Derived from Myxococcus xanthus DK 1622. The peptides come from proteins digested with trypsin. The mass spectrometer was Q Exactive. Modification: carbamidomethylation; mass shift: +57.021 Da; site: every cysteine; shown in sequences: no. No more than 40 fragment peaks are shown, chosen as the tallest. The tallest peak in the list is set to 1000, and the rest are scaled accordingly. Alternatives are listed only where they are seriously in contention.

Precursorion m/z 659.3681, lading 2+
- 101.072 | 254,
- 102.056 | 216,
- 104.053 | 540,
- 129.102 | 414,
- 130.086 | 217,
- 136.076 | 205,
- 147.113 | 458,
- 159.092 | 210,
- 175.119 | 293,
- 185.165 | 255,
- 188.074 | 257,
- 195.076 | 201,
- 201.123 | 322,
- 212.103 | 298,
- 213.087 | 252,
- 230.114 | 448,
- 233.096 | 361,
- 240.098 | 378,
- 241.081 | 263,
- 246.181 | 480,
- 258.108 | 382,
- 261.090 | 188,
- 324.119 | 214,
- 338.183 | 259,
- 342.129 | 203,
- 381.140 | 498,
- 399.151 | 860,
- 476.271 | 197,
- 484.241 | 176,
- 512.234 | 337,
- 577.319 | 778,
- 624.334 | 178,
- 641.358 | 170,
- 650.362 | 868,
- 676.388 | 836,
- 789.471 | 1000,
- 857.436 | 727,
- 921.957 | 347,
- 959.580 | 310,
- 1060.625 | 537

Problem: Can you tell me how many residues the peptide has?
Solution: 12 amino acid residues.

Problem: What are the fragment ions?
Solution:
mz,ion
101.072,a_1
102.056,imm E
129.102,y_1-H2O
130.086,y_1-NH3
147.113,y_1
201.123,internal-VT
230.114,a_2
240.098,b_2-H2O
241.081,b_2-NH3
246.181,y_2
258.108,b_2
342.129,b_3-NH3
399.151,b_4-NH3
476.271,y_4
512.234,b_5-NH3
577.319,y_5
624.334,b_6-H2O
650.362,precursor-H2O²⁺
676.388,y_6
789.471,y_7
959.580,y_9
1060.625,y_10

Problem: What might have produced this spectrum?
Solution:
- QETGLLVTTEVK - 0.99

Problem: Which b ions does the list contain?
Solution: b2.

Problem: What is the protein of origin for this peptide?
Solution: Phospho-2-dehydro-3-deoxyheptonate aldolase (aroF, Q1CZH7), residues 155 to 166.

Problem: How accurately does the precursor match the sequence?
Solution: By calculation the m/z is 659.3666, which means an error of +2.2 ppm.